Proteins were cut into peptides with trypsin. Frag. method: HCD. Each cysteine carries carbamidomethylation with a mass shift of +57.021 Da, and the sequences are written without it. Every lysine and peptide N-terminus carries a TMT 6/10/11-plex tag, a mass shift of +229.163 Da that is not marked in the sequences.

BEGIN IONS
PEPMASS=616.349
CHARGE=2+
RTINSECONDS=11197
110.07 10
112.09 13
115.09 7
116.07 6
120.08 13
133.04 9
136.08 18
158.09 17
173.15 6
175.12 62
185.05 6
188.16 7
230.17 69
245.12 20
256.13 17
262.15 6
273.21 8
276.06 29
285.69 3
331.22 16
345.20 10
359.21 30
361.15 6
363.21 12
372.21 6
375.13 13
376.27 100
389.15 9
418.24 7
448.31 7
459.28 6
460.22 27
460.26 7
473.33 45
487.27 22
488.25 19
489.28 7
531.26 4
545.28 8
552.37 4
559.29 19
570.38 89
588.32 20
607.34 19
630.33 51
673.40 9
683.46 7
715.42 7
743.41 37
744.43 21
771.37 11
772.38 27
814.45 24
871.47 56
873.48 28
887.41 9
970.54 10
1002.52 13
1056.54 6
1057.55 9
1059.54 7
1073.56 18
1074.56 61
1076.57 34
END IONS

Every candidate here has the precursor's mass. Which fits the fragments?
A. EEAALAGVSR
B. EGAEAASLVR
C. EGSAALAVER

Select A (EEAALAGVSR). Per candidate, the matched b and y ions number 15 for A, 4 for B and 3 for C.

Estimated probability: 90%
Ions assigned: immonium R-NH3 = 112.09; y1-NH3 = 158.09; y1 = 175.12; cleaved tag = 230.17; y2-NH3 = 245.12; y2 = 262.15; a1 = 331.22; b1 = 359.21; y4 = 418.24; a2 = 460.26; b2 = 488.25; y5 = 489.28; b3 = 559.29; precursor-H2O²⁺ = 607.34; b4 = 630.33; y7 = 673.40; a5 = 715.42; b5 = 743.41; y8 = 744.43; b6 = 814.45; b7 = 871.47; y9 = 873.48; b8 = 970.54